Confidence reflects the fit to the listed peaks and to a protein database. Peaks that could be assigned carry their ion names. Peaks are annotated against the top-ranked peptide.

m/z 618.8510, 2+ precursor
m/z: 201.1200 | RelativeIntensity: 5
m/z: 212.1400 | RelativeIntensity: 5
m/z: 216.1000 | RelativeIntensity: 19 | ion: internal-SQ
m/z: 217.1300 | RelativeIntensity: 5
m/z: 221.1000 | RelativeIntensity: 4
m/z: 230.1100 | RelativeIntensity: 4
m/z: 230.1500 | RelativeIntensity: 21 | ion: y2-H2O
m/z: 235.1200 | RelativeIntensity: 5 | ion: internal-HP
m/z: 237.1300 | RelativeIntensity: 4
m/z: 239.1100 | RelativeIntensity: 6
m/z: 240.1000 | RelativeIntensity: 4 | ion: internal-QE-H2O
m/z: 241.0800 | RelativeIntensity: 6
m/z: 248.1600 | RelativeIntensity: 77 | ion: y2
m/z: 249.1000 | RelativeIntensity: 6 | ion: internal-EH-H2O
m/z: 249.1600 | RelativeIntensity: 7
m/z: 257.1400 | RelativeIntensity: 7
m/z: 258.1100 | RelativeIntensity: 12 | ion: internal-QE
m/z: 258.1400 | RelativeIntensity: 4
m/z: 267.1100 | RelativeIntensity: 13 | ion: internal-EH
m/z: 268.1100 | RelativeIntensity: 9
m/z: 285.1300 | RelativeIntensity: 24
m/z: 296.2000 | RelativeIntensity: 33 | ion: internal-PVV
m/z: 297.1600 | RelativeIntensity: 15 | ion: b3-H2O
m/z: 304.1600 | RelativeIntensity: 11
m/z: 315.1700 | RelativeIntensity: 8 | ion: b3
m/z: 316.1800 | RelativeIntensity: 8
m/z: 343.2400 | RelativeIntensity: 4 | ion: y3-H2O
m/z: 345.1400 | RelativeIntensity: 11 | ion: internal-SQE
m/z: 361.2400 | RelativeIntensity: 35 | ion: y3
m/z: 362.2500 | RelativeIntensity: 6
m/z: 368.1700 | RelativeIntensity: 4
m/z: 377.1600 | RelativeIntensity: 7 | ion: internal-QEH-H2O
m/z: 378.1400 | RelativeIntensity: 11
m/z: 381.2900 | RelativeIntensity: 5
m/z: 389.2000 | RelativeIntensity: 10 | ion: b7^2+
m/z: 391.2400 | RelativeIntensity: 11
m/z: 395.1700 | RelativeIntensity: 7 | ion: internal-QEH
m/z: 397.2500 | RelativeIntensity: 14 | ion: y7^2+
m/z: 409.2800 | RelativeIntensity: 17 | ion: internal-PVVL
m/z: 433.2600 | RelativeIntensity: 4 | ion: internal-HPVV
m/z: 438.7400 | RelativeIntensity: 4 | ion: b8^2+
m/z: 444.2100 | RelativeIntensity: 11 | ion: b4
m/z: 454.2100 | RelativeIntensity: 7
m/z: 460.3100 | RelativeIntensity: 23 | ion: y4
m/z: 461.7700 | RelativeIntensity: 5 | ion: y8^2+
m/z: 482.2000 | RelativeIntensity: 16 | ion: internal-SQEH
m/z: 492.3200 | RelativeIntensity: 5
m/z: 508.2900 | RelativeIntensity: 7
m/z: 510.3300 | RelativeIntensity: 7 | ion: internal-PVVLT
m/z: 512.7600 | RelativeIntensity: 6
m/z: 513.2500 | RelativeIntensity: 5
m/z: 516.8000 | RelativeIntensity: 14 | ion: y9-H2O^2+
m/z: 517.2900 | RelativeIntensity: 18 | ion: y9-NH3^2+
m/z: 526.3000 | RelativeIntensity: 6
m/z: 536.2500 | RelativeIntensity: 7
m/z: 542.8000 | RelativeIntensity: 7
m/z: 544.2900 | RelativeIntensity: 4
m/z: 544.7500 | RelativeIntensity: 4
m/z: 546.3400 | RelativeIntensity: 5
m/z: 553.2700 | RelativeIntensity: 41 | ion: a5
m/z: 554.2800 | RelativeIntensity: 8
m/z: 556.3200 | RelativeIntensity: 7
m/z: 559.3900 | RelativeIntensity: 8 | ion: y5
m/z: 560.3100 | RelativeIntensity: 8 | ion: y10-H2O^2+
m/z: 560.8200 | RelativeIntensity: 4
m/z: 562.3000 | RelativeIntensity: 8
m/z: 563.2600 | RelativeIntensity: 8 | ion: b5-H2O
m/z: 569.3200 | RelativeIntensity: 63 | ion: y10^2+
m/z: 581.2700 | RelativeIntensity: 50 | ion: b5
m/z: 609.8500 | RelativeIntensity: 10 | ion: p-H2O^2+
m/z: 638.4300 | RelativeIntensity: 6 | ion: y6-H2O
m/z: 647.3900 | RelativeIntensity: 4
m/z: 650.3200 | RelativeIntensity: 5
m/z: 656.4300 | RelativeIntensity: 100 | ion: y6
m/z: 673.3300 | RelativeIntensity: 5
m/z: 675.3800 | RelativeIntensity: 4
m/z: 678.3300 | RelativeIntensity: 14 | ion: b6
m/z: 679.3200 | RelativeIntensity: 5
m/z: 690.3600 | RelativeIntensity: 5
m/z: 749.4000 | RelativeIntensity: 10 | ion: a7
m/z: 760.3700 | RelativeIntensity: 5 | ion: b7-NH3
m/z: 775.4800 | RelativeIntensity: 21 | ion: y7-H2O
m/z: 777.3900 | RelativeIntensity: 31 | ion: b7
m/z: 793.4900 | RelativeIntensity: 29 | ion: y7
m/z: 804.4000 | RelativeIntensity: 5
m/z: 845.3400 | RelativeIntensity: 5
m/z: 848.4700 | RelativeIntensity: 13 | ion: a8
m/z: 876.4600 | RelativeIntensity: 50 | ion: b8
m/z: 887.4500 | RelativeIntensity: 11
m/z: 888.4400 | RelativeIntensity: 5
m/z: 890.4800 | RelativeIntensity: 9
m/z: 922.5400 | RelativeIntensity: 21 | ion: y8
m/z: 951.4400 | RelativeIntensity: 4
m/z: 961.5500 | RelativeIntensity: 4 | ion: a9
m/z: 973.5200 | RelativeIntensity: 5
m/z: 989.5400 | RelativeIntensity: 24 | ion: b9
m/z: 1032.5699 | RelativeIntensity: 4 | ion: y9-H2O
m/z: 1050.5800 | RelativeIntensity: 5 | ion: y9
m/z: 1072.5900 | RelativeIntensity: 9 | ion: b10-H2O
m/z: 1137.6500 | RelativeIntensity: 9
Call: VSQEHPVVLTK
Probability: 0.99
Not ruled out: none
Formula: C55H93N15O17
Calculated mass: 1235.6874 Da
Intensity explained: 75%
Bond coverage: 9 of 10
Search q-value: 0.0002
Protein match: Carbamoyl-phosphate synthase [ammonia], mitochondrial (Cps1, P07756)
Precursor neutral mass: 1235.687 Da
Stretches of unproven order: T10-K11

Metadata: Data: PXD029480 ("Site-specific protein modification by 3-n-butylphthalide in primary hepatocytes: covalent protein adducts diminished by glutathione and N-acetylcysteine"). The origin of the sample is Rattus norvegicus. Proteins were cut into peptides with trypsin. The spectra were recorded on Q Exactive HF-X.